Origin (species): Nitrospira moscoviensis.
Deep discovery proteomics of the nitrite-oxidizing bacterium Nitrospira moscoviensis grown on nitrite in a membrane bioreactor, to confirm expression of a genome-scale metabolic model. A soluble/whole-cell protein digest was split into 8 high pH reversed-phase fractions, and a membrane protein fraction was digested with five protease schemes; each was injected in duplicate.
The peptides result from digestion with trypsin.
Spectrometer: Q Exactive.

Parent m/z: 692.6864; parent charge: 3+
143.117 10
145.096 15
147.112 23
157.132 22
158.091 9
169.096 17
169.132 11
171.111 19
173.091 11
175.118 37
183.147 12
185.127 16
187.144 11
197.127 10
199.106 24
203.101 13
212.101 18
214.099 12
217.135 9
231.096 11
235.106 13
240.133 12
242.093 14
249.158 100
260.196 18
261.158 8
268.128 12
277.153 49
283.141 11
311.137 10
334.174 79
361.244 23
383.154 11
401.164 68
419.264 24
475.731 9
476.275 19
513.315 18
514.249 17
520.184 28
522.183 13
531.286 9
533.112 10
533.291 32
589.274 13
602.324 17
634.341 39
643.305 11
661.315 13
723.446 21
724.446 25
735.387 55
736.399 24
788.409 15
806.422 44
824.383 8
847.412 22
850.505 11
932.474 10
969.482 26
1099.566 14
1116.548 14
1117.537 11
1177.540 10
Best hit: YIGIPTSDLFYATTGN[Deamidated]TLK
Confidence: 0.98
Alternative assignments: none in contention
Chemical formula: C96H146N20O31 | Theoretical neutral mass: 2075.0463 Da | Share of listed intensity explained: 60% | Backbone bonds with an ion: 13 of 18 | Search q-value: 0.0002 | Protein match: EfeO-type cupredoxin-like domain-containing protein (NITMOv2_4492, A0A0K2GIV1) | Protein's organism: Nitrospira moscoviensis | Observed mass: 2075.037 Da | Residues the ladder does not order: Y1-I2, I4-D8
Fragment matches:
143.117 → IG-CO internal
145.096 → AT-CO internal
147.112 → y1
171.111 → IG internal
173.091 → AT internal
199.106 → PT internal
203.101 → TT internal
235.106 → YA internal
249.158 → a2
260.196 → y2
261.158 → LF internal
277.153 → b2
283.141 → FY-CO internal
311.137 → FY internal
334.174 → b3
361.244 → y3
401.164 → PTSD internal
476.275 → y4
514.249 → PTSDL internal
533.291 → y5
634.341 → y6
661.315 → PTSDLF internal
735.387 → y7
788.409 → y8-H2O
806.422 → y8
847.412 → b8
969.482 → y9
1116.548 → y10